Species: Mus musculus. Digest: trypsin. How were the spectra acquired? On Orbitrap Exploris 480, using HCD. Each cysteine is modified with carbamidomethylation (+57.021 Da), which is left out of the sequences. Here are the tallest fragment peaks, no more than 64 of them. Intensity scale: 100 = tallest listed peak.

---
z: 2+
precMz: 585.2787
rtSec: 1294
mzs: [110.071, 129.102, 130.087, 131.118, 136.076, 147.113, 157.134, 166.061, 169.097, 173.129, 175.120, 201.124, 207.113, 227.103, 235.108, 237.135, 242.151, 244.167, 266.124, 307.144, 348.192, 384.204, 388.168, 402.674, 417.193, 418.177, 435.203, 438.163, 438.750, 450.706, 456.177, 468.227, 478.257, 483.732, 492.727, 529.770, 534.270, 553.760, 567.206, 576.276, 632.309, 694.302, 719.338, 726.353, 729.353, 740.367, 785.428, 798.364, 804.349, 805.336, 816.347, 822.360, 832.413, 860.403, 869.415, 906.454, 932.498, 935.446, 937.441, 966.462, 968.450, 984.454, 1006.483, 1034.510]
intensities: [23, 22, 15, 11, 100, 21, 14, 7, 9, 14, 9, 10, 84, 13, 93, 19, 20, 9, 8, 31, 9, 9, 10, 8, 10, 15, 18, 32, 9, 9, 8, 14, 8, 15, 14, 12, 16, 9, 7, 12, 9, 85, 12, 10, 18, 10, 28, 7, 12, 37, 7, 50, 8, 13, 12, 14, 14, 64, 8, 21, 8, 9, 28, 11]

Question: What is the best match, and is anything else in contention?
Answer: YALQCVQCK (0.99)

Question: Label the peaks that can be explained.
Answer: 136.076 is immonium Y | 235.108 is b2 | 694.302 is y5 | 207.113 is a2 | 935.446 is y7 | 822.360 is y6 | 805.336 is y6-NH3 | 307.144 is y2 | 1006.483 is y8 | 129.102 is y1-H2O | 147.113 is y1 | 242.151 is LQ internal | 435.203 is y3 | 534.270 is y4 | 418.177 is y3-NH3 | 130.087 is y1-NH3 | 468.227 is y7 2+ | 576.276 is parent-H2O 2+ | 388.168 is QCV internal | 417.193 is y3-H2O | 348.192 is b3

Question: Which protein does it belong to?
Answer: Four and a half LIM domains protein 2 (Fhl2, O70433), residues 158 to 166.

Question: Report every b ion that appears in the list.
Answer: b2 and b3.

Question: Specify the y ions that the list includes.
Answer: y1, y2, y3, y4, y5, y6, y7 and y8.

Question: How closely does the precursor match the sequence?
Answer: The error is +5.1 ppm, given a calculated m/z of 585.2757.